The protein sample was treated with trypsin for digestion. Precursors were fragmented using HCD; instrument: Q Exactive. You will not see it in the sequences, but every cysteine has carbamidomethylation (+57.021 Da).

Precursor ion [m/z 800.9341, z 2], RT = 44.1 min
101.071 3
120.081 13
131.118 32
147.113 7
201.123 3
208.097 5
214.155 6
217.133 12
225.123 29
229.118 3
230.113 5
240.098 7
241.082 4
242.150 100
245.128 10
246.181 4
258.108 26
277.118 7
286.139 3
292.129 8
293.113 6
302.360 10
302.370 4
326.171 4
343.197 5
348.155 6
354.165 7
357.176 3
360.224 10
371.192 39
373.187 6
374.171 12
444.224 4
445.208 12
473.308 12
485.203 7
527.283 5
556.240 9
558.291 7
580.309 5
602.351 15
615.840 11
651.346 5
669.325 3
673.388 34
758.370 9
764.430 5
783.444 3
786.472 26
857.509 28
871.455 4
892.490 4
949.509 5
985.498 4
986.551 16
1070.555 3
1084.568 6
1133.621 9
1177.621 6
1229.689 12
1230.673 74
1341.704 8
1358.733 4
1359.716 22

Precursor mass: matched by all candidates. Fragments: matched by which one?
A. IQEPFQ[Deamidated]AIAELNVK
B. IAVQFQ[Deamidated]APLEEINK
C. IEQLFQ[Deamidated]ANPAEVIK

IQEPFQ[Deamidated]AIAELNVK, labeled A. Matched b and y ions per candidate: 15 for A, 1 for B and 5 for C.

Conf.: very high
Labelled peaks: 242.150 (b2) | 1230.673 (y11) | 371.192 (b3) | 673.388 (y6) | 225.123 (b2-NH3) | 857.509 (y8) | 786.472 (y7) | 258.108 (int QE) | 1359.716 (y12) | 986.551 (y9) | 602.351 (y5) | 120.081 (immonium F) | 473.308 (y4) | 374.171 (int EPF) | 217.133 (int PF-CO) | 445.208 (int PFQ[Deamidated]A) | 615.840 (y11²⁺) | 245.128 (int PF) | 360.224 (y3) | 1133.621 (y10) | 1341.704 (y12-H2O) | 354.165 (b3-NH3) | 240.098 (int QE-H2O) | 558.291 (int PFQ[Deamidated]AI) | 147.113 (y1) | 277.118 (int FQ[Deamidated]) | 214.155 (a2) | 348.155 (int FQ[Deamidated]A) | 343.197 (a3) | 230.113 (int QE-CO) | 246.181 (y2) | 357.176 (int ELN) | 101.071 (immonium Q)